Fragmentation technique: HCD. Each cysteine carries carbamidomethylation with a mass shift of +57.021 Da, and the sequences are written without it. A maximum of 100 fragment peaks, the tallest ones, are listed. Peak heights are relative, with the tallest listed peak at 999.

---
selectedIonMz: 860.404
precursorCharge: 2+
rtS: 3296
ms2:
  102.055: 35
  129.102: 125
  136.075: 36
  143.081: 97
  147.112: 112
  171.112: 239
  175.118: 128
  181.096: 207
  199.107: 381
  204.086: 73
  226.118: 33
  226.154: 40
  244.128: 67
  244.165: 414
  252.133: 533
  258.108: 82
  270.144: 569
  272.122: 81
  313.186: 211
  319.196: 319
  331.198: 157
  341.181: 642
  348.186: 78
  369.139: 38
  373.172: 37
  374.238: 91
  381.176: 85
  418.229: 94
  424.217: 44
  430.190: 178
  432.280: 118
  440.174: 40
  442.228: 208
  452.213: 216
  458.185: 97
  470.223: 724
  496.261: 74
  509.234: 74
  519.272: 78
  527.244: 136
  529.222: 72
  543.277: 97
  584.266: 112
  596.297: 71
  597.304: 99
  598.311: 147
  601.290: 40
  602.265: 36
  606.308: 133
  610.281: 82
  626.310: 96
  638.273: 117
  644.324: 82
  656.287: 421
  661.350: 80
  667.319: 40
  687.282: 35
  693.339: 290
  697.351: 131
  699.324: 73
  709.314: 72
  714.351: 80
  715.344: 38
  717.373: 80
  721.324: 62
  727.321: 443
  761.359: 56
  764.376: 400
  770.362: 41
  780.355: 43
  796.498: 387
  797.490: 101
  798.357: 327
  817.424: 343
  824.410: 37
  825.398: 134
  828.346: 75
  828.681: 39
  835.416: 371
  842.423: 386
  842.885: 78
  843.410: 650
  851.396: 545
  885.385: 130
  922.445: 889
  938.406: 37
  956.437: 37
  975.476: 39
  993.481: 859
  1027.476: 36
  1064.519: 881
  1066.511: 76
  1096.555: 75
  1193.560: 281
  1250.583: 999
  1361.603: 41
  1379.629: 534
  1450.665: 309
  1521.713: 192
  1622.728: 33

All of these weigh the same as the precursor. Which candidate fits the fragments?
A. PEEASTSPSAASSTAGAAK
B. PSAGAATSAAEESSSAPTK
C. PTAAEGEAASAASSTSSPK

Pick C, PTAAEGEAASAASSTSSPK. Matches among the b and y ions: 2 for A, 3 for B and 28 for C.

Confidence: 0.99
Ion assignments: 102.06 [immonium E], 129.10 [y1-18], 143.08 [AA internal], 147.11 [y1], 171.11 [a2], 181.10 [b2-18], 199.11 [b2], 226.12 [TAA-18 internal], 226.15 [y2-18], 244.13 [TAA internal], 244.17 [y2], 252.13 [b3-18], 258.11 [AEG internal], 270.14 [b3], 272.12 [AAE internal], 313.19 [y3-18], 331.20 [y3], 341.18 [b4], 373.17 [TAAE internal], 418.23 [y4], 442.23 [a5], 452.21 [b5-18], 470.22 [b5], 509.23 [b6-18], 519.27 [y5], 527.24 [b6], 606.31 [y6], 638.27 [b7-18], 656.29 [b7], 693.34 [y7], 709.31 [b8-18], 727.32 [b8], 761.36 [y17^2], 764.38 [y8], 770.36 [a9], 780.36 [b9-18], 798.36 [b9], 835.42 [y9], 851.40 [p-18^2], 885.39 [b10], 922.45 [y10], 956.44 [b11], 975.48 [y11-18], 993.48 [y11], 1027.48 [b12], 1064.52 [y12], 1193.56 [y13], 1250.58 [y14], 1361.60 [y15-18], 1379.63 [y15], 1450.67 [y16]